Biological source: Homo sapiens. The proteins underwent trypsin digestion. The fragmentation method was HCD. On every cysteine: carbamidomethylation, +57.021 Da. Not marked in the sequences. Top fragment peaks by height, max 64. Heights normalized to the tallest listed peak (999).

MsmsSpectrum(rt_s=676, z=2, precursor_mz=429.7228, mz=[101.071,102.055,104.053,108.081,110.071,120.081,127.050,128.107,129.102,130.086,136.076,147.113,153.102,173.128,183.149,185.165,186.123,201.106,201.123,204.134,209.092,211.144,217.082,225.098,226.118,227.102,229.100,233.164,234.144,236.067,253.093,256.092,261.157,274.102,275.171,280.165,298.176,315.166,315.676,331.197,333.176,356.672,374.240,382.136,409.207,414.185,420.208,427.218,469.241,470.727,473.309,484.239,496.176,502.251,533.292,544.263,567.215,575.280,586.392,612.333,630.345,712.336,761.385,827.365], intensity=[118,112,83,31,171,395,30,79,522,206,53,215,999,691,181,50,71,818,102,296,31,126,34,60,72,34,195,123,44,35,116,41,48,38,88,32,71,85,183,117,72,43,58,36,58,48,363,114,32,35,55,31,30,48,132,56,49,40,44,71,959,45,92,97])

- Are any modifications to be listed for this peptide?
  No, none to report.

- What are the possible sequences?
  PMPLSEGK
Estimated confidence: almost certain, 99%

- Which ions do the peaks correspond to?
  102.055: immonium E
104.053: immonium M
129.102: y(1)-H2O
130.086: y(1)-NH3
147.113: y(1)
173.128: int LS-CO
183.149: int PL-CO
186.123: y(2)-H2O
201.106: a(2)
201.123: int LS
204.134: y(2)
211.144: int PL
217.082: int SE
229.100: b(2)
256.092: int SEG-H2O
274.102: int SEG
280.165: int PLS-H2O
298.176: int PLS
315.166: y(3)-H2O
315.676: y(6)²⁺
333.176: y(3)
420.208: y(4)
427.218: int PLSE
484.239: int PLSEG
533.292: y(5)
612.333: y(6)-H2O
630.345: y(6)
712.336: b(7)
761.385: y(7)